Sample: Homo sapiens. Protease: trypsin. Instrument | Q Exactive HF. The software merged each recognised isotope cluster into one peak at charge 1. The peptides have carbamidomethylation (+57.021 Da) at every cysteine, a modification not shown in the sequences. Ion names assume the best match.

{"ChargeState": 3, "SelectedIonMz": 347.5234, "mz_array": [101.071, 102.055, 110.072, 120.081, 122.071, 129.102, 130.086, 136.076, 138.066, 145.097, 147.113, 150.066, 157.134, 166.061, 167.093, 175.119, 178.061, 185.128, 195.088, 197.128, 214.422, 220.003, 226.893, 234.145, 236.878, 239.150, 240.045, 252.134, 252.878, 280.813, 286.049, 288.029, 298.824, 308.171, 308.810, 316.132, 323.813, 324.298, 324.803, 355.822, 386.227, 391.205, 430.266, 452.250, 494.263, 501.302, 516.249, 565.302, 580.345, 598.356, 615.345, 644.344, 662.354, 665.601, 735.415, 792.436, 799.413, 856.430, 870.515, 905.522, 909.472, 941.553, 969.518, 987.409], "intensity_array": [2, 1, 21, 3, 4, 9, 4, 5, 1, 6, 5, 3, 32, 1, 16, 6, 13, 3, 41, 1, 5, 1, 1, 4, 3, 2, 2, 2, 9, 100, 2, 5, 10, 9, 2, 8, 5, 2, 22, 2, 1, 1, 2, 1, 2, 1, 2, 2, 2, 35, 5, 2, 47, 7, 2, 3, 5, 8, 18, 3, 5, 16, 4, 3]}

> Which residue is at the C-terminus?
Residue: lysine (K).

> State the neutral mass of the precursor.
(m/z − 1.00728) × 3 = 1039.548 Da.

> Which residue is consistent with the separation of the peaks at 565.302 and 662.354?
Observed difference: 97.052. Matching residue: proline (P). Residue mass: 97.053.

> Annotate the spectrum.
y1+ (147.113), y2+ (234.145), y4+ (494.263), y5+ (565.302), y6+ (662.354), y7+ (799.413), y8+ (856.430), y9+ (969.518), b2+ (185.128), y1-H2O+ (129.102), y1-NH3+ (130.086), y4-CH4SO+ (430.266), y5-CH4SO+ (501.302), y6-CH4SO+ (598.356), y6-H2O+ (644.344), y7-CH4SO+ (735.415), y7-H2O++ (391.205), y8-CH4SO+ (792.436), y9-CH4SO+ (905.522), a2+ (157.134), internal LGH (308.171), internal PAM[+15.9949] (316.132), internal PAM[+15.9949]LS (516.249), immonium H (110.072)

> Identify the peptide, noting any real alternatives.
#1 ALGHPAM[+15.9949]LSK 0.99